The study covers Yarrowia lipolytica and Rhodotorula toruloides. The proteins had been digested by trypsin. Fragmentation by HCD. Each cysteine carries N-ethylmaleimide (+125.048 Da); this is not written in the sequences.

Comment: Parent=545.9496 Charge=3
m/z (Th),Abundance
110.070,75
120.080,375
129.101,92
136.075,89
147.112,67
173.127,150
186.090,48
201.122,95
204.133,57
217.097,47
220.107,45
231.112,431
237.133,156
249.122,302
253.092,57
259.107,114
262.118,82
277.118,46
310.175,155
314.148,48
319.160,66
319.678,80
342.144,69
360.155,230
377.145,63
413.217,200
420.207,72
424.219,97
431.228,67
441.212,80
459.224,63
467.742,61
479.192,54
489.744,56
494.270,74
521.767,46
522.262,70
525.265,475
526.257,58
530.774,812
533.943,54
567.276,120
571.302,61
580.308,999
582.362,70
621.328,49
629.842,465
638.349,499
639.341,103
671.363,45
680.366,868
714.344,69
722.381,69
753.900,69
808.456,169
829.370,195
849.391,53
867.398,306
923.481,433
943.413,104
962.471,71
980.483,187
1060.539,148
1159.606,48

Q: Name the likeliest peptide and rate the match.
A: EFTVVHN[Deamidated]GIITNYK (confidence 99%)

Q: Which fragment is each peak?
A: imm(H) (110.070); imm(F) (120.080); y1-H2O (129.101); imm(Y) (136.075); y1 (147.112); internal TV-CO (173.127); internal TV (201.122); internal VH (237.133); a2 (249.122); internal HN[Deamidated] (253.092); b2-H2O (259.107); b2 (277.118); y2 (310.175); y5^2 (319.678); b3-H2O (360.155); y3 (424.219); b4-H2O (459.224); y9-H2O^2 (521.767); y9-NH3^2 (522.262); y4 (525.265); y9^2 (530.774); y10-H2O^2 (571.302); y10^2 (580.308); y5-NH3 (621.328); y11^2 (629.842); y5 (638.349); y12-H2O^2 (671.363); y12^2 (680.366); y13^2 (753.900); y7 (808.456); b8-H2O (867.398); y8 (923.481); b9-H2O (980.483); y9 (1060.539); y10 (1159.606)